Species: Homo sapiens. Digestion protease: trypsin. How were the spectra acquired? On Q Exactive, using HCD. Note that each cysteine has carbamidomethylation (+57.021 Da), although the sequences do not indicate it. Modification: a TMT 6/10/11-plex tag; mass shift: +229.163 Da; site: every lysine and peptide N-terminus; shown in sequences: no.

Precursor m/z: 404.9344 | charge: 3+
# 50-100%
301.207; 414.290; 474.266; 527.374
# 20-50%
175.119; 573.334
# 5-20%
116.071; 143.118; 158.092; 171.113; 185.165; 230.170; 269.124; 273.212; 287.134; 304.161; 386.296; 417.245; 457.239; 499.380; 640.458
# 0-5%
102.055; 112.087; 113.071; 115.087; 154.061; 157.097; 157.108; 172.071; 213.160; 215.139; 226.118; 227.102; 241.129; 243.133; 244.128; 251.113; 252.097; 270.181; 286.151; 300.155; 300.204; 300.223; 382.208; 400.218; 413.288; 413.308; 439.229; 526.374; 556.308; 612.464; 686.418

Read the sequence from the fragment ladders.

Taking the precursor at m/z 404.9344 with its charge of 3+, we get a neutral mass of 1211.781 Da.

y series from the C-terminal end, starting value H2O + H+ (19.018):
y1 175.119: +156.101 = R
y2 304.161: +129.042 = E
y3 417.245: +113.084 = L/I
y4 474.266: +57.021 = G
y5 573.334: +99.068 = V
y6 686.418: +113.084 = L/I
MH+ exceeds the last y ion by 526.37, corresponding to a stretch that the mass alone does not identify

b ions: N-terminus first, starting mass one proton (1.007):
b1 301.207: +300.200 = A with the terminal +229.16
b2 414.290: +113.083 = L/I
b3 527.374: +113.084 = L/I
b4 640.458: +113.084 = L/I

Calculated mass 1211.780 Da; matched peptide ALILVGLER. Note that the steps do not separate L from I.

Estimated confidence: 0.99
Ions assigned:
102.06 Imm-E
112.09 Imm-R-NH3
143.12 internal GL-CO
157.10 internal VG
157.11 y(1)-H2O+
158.09 y(1)-NH3+
171.11 internal GL
175.12 y(1)+
185.17 internal LV-CO
213.16 internal LV
215.14 internal LE-CO
230.17 whole tag
243.13 internal LE
270.18 internal LVG
273.21 a(1)+
286.15 y(2)-H2O+
287.13 y(2)-NH3+
300.16 internal GLE
301.21 b(1)+
304.16 y(2)+
386.30 a(2)+
400.22 y(3)-NH3+
414.29 b(2)+
417.25 y(3)+
457.24 y(4)-NH3+
474.27 y(4)+
499.38 a(3)+
527.37 b(3)+
556.31 y(5)-NH3+
573.33 y(5)+
612.46 a(4)+
640.46 b(4)+
686.42 y(6)+